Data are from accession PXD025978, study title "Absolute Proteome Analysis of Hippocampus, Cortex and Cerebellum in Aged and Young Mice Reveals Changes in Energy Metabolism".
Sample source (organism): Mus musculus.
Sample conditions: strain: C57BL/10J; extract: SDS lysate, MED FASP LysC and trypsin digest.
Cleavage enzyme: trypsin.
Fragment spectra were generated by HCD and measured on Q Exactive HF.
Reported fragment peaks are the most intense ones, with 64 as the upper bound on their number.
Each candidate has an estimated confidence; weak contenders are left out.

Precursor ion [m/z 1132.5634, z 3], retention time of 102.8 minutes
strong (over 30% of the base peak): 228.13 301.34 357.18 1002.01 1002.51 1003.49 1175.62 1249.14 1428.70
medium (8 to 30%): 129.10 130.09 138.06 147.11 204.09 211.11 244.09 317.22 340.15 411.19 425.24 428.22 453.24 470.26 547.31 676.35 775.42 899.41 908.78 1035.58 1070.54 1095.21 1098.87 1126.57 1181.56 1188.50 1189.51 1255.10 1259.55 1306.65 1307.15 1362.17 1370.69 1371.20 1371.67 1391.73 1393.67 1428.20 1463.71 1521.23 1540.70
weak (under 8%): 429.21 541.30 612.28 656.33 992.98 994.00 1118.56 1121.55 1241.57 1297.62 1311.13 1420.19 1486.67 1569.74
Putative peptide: LNELADQDFPLHPRENDQLDFIVETEGLK, 99%
Chemical formula: C150H231N39O51; Calculated monoisotopic mass: 3394.6681 Da; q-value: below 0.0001; Residues the ladder does not order: L1-N2, P10-L11, P13-D17, Q18-D20, F21-I22, T25-E26, G27-L28
Peaks accounted for:
1002.51: y17++ isotope
1002.01: y17++
357.18: b3
1175.62: y20++
1428.70: y24++ isotope
228.13: b2
1249.14: y21++
1307.15: y22++ isotope
1393.67: b12
1463.71: y25++
1070.54: y18++
1035.58: y9
317.22: y3
147.11: y1
547.31: y5
244.09: internal NE
1371.20: y23++ isotope
1306.65: y22++
428.22: internal NELA
340.15: b3-NH3
1391.73: y12
676.35: y6
470.26: b4
1428.20: y24++
1362.17: y23-NH3++
130.09: y1-NH3
129.10: y1-H2O
211.11: b2-NH3
775.42: y7
899.41: b8
1370.69: y23++
1126.57: precursor-H2O+++
453.24: b4-NH3
656.33: b6
1311.13: b22++
612.28: internal PREND
1118.56: y19-NH3++
541.30: b5